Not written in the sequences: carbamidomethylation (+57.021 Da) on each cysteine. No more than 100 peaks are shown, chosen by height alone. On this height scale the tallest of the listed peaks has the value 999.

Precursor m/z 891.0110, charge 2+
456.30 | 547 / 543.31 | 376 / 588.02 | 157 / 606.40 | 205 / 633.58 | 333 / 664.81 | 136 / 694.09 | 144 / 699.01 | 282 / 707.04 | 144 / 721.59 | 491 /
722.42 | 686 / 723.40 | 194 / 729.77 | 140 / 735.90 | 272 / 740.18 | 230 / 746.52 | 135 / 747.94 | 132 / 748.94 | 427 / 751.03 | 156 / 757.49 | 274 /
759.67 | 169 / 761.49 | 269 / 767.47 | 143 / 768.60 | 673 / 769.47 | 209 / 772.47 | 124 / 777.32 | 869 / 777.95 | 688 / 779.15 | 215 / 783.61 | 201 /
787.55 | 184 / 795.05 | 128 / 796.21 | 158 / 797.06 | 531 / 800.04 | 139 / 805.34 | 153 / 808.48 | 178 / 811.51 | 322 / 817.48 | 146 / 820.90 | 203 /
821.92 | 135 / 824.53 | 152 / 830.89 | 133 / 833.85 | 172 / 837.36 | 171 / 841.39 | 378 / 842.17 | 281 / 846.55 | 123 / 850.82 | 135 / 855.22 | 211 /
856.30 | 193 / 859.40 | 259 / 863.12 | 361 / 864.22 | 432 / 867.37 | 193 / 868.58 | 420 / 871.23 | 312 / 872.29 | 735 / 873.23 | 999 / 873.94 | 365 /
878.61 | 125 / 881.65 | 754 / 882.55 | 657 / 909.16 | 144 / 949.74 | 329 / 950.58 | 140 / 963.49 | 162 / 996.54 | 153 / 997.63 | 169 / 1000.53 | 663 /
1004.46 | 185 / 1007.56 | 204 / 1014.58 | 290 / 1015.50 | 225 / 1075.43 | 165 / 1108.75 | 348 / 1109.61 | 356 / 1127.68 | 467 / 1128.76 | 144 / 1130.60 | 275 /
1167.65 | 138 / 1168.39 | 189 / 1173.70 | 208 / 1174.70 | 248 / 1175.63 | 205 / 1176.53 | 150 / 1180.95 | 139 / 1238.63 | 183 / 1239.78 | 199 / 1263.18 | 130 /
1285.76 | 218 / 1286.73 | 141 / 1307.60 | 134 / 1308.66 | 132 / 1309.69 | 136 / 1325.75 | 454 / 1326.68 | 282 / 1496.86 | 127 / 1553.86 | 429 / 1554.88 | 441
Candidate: VKGPNGTLEQTLSPLVK (prob. 99%)
Modified residues: none
Formula: C79H137N21O25
Calculated mass: 1780.0094 Da
Intensity explained: 24%
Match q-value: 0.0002
Neutral mass: 1780.007 Da
Identified fragments: 456.30 -> y(4); 543.31 -> y(5); 748.94 -> y(14) 2+; 757.49 -> y(7); 767.47 -> b(8); 768.60 -> b(15) 2+ or y(15)-H2O 2+; 841.39 -> y(16) 2+; 996.54 -> y(9)-H2O or a(10); 1007.56 -> b(10)-NH3; 1014.58 -> y(9); 1015.50 -> y(9) iso1; 1127.68 -> y(10); 1128.76 -> y(10) iso1; 1238.63 -> b(12); 1285.76 -> y(12); 1286.73 -> y(12) iso1; 1325.75 -> b(13); 1326.68 -> b(13) iso1; 1496.86 -> y(14); 1553.86 -> y(15); 1554.88 -> y(15) iso1

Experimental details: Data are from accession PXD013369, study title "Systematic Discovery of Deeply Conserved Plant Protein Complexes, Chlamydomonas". Sample source (organism): Chlamydomonas reinhardtii. Experimental condition: run type: fraction series; strain: UTEX 2337 (cell wall-less); material: whole cells; extract: nuclear extract (CelLytic PN kit); method: size exclusion fractionation (BioSep-SEC-s4000), Orbitrap Fusion; fraction: 14. Proteolysis was carried out with trypsin. Fragment masses are of low resolution, good to about 0.5 m/z.